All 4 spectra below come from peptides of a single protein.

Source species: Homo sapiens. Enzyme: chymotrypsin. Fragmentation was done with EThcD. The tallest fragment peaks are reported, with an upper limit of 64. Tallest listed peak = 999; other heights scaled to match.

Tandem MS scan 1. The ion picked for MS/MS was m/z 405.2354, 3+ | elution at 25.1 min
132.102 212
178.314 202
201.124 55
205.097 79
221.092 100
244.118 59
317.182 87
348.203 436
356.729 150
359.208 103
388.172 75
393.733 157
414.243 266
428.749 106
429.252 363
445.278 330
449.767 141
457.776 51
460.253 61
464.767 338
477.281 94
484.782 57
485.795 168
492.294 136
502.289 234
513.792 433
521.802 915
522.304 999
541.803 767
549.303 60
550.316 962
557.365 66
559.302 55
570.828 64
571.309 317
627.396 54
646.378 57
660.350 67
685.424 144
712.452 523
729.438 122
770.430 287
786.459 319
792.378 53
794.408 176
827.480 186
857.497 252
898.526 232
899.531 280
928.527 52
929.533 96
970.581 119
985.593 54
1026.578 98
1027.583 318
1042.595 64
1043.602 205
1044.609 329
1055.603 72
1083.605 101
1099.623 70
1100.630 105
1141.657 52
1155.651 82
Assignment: GLEKRQGALEL
Reliability: firm, 99%
Ion assignments: 132.102 -> y1 | 317.182 -> c3 | 429.252 -> z4 | 445.278 -> c4 | 449.767 -> z8++ | 457.776 -> y8++ | 477.281 -> b9++ | 485.795 -> c9++ | 502.289 -> y5 | 541.803 -> b10++ | 550.316 -> c10++ | 570.828 -> z10++ | 729.438 -> c6 | 770.430 -> z7 | 857.497 -> c8 | 898.526 -> z8 | 899.531 -> z8+H | 970.581 -> c9 | 1099.623 -> c10 | 1141.657 -> z10+H

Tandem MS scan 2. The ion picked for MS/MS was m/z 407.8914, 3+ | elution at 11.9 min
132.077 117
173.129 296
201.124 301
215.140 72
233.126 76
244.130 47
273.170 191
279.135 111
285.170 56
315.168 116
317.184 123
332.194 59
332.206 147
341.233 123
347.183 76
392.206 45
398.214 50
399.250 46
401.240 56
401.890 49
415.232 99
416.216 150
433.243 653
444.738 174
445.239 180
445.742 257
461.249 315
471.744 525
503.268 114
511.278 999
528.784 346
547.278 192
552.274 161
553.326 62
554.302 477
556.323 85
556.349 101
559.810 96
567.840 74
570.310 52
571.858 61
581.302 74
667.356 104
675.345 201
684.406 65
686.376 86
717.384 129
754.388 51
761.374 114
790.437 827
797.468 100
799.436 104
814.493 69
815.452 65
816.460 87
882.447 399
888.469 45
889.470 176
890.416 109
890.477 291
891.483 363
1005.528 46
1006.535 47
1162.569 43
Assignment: SINTHPSQKPL
Reliability: firm, 99%
Ion assignments: 173.129 -> a2 | 201.124 -> b2 | 315.168 -> b3 | 332.194 -> c3 | 341.233 -> z3 | 401.890 -> parent-H2O+++ | 416.216 -> b4 | 433.243 -> c4 | 445.742 -> y8-NH3++ | 503.268 -> z9++ | 511.278 -> y9++ | 554.302 -> c10++ | 556.323 -> z5 | 559.810 -> z10++ | 667.356 -> c6 | 754.388 -> c7 | 790.437 -> z7 | 882.447 -> c8 | 890.477 -> y8-NH3 | 891.483 -> z8 | 1005.528 -> z9 | 1006.535 -> z9+H

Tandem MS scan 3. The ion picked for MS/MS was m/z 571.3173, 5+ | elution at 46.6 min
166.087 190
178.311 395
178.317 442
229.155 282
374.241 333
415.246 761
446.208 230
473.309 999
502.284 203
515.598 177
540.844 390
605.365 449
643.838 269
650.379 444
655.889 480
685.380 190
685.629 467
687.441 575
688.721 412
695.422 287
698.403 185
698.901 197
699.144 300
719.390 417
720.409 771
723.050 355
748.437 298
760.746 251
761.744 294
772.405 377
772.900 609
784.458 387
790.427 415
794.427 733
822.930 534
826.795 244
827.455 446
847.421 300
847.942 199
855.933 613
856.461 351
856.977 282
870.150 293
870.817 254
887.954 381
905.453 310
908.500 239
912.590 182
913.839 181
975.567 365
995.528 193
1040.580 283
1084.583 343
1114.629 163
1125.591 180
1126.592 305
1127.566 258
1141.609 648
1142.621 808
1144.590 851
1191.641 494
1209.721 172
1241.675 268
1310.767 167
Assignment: DLKVTIKPAPETEKRPQDAKNTM[Oxidation]IL
Reliability: firm, 99%
Ion assignments: 374.241 -> c3 | 473.309 -> c4 | 540.844 -> c10++ | 605.365 -> c11++ | 643.838 -> z11++ | 650.379 -> c17+++ | 655.889 -> c12++ | 687.441 -> c6 | 688.721 -> c18+++ | 719.390 -> z6 | 720.409 -> c13++ | 723.050 -> z19+++ | 760.746 -> z20+++ | 772.405 -> z13++ | 772.900 -> z13++ M+1 | 784.458 -> c14++ | 790.427 -> z7 | 794.427 -> z21+++ | 822.930 -> z14++ | 826.795 -> c22+++ | 827.455 -> z22+++ | 870.150 -> z23+++ | 905.453 -> z8 | 912.590 -> c8 | 1114.629 -> b20-H2O++ | 1209.721 -> c11 | 1310.767 -> c12

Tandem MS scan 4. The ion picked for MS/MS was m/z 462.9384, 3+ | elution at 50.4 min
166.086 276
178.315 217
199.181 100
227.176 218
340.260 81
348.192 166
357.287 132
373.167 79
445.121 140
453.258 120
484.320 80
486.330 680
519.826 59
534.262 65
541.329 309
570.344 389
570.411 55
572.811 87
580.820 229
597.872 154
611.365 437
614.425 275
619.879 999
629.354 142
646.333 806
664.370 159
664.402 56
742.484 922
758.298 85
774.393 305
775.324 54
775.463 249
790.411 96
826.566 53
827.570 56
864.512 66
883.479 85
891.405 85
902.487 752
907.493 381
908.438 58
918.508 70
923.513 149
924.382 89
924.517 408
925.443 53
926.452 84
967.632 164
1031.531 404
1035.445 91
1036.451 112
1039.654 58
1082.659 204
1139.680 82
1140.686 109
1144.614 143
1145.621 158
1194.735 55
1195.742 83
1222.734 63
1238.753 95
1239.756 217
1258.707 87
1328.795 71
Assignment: LILEKQKPDGVF
Reliability: firm, 99%
Ion assignments: 166.086 -> y1 | 199.181 -> a2 | 227.176 -> b2 | 340.260 -> b3 | 357.287 -> c3 | 484.320 -> c8++ | 486.330 -> c4 | 534.262 -> y5 | 570.344 -> c10++ | 572.811 -> z10++ | 580.820 -> y10++ | 611.365 -> b11++ | 614.425 -> c5 | 619.879 -> c11++ | 629.354 -> z11++ | 646.333 -> z6 | 742.484 -> c6 | 774.393 -> z7 | 790.411 -> y7 | 902.487 -> z8 | 918.508 -> y8 | 967.632 -> c8 | 1031.531 -> z9 | 1082.659 -> c9 | 1139.680 -> c10 | 1140.686 -> c10 M+1 | 1144.614 -> z10 | 1145.621 -> z10+H | 1238.753 -> c11 | 1258.707 -> z11+H

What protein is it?
Complement C3 (C3, P01024).